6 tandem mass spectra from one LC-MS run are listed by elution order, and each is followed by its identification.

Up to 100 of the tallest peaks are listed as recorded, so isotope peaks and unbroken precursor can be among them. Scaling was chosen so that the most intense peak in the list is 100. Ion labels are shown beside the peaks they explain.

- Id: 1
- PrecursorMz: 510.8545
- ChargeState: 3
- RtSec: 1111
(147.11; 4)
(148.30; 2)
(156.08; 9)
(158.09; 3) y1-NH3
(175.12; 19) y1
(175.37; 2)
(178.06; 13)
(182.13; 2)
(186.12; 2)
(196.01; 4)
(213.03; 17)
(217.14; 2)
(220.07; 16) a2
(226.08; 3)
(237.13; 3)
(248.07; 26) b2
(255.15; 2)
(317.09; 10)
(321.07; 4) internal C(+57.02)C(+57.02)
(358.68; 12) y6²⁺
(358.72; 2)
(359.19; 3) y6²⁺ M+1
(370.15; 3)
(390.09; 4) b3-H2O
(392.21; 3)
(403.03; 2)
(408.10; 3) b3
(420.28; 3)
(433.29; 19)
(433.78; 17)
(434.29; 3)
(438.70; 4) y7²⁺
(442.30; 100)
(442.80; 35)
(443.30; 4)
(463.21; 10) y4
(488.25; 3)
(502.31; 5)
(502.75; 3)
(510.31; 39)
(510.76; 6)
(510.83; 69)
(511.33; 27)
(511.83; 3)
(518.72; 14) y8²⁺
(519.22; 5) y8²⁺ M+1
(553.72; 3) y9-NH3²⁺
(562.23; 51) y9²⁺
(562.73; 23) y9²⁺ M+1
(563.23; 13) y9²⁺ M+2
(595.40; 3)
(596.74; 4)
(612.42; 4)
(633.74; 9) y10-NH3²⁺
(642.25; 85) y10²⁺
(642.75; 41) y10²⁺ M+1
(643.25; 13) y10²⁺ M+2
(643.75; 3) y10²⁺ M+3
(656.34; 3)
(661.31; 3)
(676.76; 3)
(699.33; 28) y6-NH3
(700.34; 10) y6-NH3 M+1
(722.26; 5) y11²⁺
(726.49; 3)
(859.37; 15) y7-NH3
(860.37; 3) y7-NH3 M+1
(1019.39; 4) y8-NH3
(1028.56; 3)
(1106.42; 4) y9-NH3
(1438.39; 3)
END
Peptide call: SC(+57.02)C(+57.02)SC(+57.02)C(+57.02)PRGC(+57.02)AR
Certainty: 99%
Other candidates: n/a

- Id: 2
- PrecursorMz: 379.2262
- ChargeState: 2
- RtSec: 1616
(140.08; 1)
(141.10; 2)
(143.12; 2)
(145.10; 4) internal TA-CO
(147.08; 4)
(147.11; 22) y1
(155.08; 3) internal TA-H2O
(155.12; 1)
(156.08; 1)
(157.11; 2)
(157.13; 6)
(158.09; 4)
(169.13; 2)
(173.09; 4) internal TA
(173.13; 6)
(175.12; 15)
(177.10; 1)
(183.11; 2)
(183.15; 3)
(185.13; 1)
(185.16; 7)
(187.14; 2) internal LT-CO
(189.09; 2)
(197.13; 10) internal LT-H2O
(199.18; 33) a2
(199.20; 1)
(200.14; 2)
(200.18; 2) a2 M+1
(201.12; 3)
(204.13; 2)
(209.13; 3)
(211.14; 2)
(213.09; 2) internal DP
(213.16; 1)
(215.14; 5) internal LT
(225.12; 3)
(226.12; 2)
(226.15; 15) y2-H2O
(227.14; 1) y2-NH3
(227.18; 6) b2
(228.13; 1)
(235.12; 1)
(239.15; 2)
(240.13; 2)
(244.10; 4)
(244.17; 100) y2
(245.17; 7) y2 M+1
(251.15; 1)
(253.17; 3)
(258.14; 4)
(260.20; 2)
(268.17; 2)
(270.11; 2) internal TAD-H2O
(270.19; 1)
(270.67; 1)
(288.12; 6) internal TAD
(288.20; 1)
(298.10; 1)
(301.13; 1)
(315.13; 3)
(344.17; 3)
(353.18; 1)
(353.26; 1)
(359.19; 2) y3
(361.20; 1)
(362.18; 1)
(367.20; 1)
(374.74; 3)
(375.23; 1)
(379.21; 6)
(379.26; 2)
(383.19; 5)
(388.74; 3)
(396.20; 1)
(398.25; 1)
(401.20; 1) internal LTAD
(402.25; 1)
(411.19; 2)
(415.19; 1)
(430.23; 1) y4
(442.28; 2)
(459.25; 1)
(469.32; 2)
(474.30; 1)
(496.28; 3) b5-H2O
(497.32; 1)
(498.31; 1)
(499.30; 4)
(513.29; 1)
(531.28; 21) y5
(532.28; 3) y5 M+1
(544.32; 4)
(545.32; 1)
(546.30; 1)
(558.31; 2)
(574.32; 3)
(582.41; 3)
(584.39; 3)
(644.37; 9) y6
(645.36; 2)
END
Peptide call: LLTADPK
Certainty: 99%
Other candidates: n/a

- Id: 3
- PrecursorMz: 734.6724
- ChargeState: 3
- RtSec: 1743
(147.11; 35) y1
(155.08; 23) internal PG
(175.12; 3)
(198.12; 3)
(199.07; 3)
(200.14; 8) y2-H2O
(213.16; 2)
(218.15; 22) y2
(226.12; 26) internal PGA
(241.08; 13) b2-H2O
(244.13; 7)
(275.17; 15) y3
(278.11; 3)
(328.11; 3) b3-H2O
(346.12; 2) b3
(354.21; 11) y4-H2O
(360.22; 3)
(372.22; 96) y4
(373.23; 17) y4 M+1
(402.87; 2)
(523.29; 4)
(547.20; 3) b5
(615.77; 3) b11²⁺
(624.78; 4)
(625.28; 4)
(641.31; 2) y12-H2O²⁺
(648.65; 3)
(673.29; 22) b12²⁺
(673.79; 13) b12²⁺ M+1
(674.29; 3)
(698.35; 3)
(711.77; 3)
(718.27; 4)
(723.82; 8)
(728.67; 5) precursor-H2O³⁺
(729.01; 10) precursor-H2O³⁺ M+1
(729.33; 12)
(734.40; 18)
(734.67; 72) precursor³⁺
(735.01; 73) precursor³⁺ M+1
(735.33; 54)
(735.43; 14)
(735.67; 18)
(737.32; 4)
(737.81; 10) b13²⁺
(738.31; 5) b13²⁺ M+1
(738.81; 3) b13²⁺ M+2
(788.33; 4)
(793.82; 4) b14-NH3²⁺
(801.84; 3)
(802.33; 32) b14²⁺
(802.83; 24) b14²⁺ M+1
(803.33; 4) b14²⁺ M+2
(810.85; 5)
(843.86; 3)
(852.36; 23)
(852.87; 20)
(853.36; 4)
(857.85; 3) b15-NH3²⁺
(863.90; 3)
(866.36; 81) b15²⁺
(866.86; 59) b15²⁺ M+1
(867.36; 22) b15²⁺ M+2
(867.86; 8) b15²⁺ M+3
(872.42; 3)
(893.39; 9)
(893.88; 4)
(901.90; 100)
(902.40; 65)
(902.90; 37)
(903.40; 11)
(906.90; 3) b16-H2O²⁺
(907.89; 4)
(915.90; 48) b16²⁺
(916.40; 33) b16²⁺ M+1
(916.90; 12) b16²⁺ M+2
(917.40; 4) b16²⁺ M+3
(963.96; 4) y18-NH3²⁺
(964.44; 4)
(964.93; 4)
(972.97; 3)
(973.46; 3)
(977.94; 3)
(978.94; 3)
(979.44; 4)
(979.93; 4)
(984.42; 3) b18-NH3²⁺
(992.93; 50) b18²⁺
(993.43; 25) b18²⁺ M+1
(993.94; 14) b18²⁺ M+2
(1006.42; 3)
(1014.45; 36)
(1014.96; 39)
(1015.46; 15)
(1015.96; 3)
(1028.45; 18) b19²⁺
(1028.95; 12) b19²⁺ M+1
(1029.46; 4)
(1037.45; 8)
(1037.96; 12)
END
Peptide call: (+42.01)-SESNSAERGNRDEEQVPGAK
Certainty: 99%
Other candidates: n/a

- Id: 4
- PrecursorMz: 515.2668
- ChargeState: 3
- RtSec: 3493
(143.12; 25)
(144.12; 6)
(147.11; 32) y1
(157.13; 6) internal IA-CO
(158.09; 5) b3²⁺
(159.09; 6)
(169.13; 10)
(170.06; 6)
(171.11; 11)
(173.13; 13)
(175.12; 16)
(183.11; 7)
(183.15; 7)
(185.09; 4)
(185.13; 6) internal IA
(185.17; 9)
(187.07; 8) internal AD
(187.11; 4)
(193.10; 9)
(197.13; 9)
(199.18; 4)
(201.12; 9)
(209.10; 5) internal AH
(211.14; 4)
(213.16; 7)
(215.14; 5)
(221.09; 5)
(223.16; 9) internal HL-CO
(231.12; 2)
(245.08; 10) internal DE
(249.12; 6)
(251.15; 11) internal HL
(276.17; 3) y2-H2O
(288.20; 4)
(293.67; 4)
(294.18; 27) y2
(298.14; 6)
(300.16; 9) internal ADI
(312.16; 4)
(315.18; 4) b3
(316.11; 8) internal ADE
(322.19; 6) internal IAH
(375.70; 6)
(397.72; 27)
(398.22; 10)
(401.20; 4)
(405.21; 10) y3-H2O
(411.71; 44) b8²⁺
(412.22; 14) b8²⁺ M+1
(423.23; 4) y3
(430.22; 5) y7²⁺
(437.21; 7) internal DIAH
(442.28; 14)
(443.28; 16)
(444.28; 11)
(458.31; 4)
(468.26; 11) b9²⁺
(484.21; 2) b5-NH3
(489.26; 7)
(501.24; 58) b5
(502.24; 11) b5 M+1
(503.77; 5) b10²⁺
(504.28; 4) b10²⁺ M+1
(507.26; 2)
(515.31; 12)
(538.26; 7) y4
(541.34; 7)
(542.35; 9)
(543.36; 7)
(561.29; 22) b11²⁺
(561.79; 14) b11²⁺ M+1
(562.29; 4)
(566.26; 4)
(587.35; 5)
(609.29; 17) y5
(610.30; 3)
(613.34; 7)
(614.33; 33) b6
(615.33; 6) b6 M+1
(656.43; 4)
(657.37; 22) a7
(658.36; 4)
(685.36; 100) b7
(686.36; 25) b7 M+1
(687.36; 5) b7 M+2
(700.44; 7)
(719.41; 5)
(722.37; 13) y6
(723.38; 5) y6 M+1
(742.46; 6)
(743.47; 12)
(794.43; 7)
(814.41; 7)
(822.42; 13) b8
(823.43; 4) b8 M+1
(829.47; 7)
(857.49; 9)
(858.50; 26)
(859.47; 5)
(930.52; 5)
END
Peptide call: TGRADIAHLADEFK
Certainty: 99%
Other candidates: n/a

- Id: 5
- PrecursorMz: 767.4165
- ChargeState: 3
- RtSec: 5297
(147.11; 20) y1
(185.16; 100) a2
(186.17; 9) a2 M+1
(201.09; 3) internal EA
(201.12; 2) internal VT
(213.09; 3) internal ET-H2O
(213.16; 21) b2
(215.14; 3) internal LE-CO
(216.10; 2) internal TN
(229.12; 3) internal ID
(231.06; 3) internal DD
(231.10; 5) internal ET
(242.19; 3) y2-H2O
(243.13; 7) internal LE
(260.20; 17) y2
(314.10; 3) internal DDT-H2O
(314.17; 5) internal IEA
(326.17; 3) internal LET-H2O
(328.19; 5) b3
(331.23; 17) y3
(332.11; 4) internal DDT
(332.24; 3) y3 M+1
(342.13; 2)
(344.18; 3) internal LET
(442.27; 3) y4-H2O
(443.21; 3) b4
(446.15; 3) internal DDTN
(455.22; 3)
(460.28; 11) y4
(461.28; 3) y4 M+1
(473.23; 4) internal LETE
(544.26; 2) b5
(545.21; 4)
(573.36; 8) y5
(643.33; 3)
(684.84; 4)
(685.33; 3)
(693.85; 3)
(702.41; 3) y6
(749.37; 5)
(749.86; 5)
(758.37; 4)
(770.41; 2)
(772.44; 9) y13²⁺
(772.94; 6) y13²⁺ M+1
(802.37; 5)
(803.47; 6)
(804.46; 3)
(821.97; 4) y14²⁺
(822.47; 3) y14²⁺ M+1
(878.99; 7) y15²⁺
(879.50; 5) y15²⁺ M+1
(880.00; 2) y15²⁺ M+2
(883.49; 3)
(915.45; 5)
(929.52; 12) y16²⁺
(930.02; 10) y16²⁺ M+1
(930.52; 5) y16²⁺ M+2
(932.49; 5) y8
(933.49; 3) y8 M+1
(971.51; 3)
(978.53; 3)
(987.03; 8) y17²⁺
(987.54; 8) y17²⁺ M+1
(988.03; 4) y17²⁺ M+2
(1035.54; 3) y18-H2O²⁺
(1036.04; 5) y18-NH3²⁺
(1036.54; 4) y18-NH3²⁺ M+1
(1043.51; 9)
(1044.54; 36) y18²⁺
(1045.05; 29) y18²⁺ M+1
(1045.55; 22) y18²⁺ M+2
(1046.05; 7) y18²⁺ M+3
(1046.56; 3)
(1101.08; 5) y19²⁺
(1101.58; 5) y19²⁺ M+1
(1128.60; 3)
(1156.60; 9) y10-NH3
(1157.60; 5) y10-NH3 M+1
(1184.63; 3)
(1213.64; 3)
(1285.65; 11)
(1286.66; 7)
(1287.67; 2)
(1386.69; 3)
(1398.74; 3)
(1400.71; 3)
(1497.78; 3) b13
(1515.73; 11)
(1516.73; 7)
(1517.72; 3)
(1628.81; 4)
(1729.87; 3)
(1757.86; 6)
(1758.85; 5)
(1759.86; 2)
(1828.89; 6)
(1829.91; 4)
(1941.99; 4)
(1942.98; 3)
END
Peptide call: VIDDTNVTRLQLETEIEALK
Certainty: 99%
Other candidates: n/a

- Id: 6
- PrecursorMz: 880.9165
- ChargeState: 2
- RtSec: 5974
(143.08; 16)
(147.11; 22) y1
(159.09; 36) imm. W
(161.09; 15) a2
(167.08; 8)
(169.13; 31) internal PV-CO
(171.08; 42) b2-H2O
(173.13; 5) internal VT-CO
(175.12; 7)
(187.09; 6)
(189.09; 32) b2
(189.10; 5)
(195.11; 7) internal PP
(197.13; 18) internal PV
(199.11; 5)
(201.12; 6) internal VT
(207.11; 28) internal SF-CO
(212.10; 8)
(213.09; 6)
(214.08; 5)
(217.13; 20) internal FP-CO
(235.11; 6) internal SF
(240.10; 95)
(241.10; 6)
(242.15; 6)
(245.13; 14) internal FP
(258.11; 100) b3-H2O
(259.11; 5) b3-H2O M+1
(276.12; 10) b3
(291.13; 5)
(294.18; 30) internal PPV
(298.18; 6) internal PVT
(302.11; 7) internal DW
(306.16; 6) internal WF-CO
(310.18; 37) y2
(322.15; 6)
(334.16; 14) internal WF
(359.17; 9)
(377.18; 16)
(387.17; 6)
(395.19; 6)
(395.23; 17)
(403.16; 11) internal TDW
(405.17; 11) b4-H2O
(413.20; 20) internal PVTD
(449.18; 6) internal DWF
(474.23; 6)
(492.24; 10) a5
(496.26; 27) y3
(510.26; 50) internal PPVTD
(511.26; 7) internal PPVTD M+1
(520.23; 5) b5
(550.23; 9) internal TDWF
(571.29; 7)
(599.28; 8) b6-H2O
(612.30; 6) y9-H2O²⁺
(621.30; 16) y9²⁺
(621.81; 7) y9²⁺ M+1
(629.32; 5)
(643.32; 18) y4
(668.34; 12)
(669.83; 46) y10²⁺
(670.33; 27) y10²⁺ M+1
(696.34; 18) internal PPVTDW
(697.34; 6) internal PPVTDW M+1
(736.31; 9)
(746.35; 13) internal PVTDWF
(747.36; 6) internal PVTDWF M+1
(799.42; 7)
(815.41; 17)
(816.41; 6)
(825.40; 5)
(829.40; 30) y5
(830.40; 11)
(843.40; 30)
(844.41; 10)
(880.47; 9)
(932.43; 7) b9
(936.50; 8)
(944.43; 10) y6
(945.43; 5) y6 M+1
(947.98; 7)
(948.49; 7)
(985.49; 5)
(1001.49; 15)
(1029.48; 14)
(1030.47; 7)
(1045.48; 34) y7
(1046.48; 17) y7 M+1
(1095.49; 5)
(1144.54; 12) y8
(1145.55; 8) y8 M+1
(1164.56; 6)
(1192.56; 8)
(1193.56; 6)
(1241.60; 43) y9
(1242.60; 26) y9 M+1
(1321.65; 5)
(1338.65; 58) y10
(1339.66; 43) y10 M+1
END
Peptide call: STSFPPVTDWFWYK
Certainty: 99%
Other candidates: n/a

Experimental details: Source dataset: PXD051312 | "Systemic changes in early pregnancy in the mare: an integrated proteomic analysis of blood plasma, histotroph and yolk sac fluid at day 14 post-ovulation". Species of origin: Equus caballus. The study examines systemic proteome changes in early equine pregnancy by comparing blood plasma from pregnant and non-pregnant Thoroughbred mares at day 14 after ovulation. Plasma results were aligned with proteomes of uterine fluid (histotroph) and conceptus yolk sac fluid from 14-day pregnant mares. Digestion protease: trypsin. Fragment ions were generated by HCD.